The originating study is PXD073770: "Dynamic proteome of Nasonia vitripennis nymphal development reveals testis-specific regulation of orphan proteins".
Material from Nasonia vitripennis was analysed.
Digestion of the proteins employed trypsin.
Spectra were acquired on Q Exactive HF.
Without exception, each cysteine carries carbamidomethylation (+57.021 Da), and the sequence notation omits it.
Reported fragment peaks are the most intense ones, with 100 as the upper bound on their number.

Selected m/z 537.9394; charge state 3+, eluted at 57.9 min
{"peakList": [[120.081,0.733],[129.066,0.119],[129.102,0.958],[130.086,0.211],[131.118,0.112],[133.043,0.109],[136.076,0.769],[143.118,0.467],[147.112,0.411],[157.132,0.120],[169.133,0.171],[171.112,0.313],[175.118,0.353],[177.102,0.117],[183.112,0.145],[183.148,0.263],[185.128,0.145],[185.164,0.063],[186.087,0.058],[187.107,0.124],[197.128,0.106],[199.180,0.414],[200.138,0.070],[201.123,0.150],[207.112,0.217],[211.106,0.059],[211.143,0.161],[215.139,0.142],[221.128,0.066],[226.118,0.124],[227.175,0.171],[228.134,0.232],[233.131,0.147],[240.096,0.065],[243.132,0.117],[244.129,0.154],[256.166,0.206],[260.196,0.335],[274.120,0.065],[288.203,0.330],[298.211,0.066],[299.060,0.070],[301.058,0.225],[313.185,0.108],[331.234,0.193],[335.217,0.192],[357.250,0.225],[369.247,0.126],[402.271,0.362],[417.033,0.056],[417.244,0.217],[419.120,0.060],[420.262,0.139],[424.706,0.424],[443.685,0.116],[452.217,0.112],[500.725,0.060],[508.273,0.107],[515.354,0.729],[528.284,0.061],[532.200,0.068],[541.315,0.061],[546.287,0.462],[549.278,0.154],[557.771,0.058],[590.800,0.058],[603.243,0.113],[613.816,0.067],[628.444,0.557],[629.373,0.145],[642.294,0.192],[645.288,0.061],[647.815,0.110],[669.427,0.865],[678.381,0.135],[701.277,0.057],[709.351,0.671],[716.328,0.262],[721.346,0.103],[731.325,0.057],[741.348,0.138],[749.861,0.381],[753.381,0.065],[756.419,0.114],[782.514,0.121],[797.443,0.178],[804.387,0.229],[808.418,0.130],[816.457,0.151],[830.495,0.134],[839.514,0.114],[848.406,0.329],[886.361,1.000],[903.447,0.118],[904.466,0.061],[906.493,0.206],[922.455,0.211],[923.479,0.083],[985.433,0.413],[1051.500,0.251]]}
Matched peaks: 175.118 is y1, 288.203 is y2, 417.244 is y3, 546.287 is y4, 709.351 is y5, 808.418 is y6, 922.455 is y7, 1051.500 is y8, 647.815 is y10(2+), 721.346 is y11(2+), 749.861 is y12(2+), 171.112 is b2, 804.387 is b7, 903.447 is b8, 741.348 is y12-NH3(2+), 143.118 is a2, 120.081 is Imm-F, 136.076 is Imm-Y
Matches: {"LGFDKENVYEELR": 0.99}
Modified residues: none; Monoisotopic mass: 1610.7940 Da; Error: +1.4 ppm; Matched intensity: 28%; Bond coverage: 11 of 12; Taxon: Nasonia vitripennis; Precursor neutral mass: 1610.796 Da; Order taken from the database: D4-K5
Probable co-eluting peptide: ANNRADEDVIIAALK/3 at m/z 538.29, with 147.112 is y1, 186.087 is b2, 260.196 is y2, 331.234 is y3, 402.271 is y4, 515.354 is y5, 642.294 is b6, 886.361 is b8, 985.433 is b9